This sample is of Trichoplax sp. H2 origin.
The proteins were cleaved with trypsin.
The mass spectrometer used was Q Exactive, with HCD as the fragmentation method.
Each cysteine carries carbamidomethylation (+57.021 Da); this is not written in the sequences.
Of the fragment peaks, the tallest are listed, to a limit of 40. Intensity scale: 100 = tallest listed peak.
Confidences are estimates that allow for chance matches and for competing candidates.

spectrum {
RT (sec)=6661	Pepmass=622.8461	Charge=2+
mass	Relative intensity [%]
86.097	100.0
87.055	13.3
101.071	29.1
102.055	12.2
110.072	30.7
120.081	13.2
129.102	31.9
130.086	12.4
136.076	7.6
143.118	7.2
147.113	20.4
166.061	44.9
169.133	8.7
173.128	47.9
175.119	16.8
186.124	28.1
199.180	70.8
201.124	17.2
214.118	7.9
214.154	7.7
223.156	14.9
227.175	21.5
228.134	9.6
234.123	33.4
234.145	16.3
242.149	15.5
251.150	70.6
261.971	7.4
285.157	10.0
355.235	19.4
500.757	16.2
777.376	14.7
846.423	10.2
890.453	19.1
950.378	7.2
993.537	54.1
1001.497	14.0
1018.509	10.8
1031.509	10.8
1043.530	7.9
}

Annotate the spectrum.
86.10 is Imm-L/I, 199.18 is a2, 993.54 is b9-H2O, 129.10 is y1-H2O, 101.07 is Imm-Q, 227.18 is b2, 147.11 is y1, 355.24 is b3, 890.45 is y8, 234.15 is y2, 500.76 is y9-H2O^2+, 242.15 is internal IQ, 777.38 is y7, 1001.50 is y9-NH3, 87.06 is Imm-N, 130.09 is y1-NH3, 1018.51 is y9, 228.13 is internal LN, 214.15 is internal IQ-CO

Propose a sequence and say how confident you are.
IIQLNNTDVSK, probability 0.99

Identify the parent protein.
protein-tyrosine-phosphatase (TRIADDRAFT_64201, B3S630, Trichoplax adhaerens), residues 1724 to 1734.